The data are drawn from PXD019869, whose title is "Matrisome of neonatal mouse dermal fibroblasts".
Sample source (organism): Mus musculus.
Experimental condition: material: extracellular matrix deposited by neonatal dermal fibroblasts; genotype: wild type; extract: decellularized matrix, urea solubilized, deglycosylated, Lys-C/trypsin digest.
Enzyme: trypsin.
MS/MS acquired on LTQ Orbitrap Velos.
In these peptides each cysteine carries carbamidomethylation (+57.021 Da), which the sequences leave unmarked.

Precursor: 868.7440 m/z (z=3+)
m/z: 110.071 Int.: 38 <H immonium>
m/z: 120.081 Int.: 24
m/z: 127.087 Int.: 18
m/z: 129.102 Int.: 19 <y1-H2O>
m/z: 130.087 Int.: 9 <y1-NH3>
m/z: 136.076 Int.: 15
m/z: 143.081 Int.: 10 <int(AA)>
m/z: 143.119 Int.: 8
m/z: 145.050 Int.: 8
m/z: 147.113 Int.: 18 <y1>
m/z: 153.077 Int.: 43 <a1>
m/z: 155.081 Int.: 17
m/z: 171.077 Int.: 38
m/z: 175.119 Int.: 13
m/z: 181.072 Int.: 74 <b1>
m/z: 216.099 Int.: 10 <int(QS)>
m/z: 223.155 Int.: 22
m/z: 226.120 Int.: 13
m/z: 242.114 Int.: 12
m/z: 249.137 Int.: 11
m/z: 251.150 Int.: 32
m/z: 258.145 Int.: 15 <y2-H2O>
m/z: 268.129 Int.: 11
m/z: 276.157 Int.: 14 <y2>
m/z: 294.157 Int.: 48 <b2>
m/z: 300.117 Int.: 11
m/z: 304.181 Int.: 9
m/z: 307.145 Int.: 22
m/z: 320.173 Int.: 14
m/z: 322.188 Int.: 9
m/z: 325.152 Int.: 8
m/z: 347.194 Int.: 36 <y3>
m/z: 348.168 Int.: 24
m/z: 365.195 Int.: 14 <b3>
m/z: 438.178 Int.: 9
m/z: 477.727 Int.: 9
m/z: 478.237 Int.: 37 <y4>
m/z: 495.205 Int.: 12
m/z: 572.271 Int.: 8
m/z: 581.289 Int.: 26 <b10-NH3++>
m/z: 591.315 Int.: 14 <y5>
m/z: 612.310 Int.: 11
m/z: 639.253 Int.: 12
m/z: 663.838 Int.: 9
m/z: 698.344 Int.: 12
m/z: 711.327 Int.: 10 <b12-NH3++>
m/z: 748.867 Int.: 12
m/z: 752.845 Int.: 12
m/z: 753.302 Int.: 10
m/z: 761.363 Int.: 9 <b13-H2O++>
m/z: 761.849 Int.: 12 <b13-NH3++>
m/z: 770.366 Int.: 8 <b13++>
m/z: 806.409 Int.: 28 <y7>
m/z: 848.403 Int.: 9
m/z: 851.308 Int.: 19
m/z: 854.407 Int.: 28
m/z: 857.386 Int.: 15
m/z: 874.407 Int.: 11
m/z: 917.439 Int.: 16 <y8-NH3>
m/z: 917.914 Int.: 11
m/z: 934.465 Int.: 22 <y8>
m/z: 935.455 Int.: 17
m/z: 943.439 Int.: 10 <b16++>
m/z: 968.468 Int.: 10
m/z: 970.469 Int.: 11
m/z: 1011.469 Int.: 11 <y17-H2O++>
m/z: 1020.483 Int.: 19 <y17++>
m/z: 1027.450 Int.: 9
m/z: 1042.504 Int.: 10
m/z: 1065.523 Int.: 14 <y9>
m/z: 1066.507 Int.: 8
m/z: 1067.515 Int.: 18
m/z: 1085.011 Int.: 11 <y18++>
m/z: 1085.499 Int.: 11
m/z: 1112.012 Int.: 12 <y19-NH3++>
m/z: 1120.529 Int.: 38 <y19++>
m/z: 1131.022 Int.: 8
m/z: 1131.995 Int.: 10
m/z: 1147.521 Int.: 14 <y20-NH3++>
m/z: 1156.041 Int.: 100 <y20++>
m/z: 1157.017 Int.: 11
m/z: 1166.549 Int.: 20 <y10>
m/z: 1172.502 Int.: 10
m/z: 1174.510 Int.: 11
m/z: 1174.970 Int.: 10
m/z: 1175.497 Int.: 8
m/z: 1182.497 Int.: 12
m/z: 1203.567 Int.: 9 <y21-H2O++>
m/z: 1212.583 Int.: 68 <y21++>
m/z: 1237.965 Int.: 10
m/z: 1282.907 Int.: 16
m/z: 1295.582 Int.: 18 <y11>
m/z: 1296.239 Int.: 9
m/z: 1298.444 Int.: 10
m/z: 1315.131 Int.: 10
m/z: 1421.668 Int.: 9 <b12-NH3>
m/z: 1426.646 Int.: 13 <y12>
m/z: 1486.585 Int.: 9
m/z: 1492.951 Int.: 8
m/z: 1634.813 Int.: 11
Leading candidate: (carb)-HLAAENRLTEMETMQSQLMAEK [more likely than not, 80%]; something unlisted [less likely, 20%]
Observed mass: 2603.210 Da